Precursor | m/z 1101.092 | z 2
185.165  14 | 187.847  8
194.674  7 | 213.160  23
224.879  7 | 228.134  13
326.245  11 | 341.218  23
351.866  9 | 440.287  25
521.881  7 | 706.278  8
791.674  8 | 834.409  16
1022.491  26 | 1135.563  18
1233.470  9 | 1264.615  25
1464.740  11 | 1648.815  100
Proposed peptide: VILNLPSTVELSTPNVYADR
Reliability: strong
Other contenders: none close
Modified residues: none; Formula: C98H161N25O32; Matched intensity: 83%; Species: Chlorobaculum tepidum
What each peak is: [(1648.815, "y15"), (1022.491, "y9"), (1264.615, "y11"), (440.287, "b4"), (213.160, "b2"), (341.218, "int ILN"), (1135.563, "y10"), (834.409, "y7"), (185.165, "a2"), (228.134, "int LN"), (326.245, "b3"), (1464.740, "y13")]

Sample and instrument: Sample source (organism): Chlorobaculum tepidum TLS. Digestion: trypsin. Peptide fragmentation: HCD.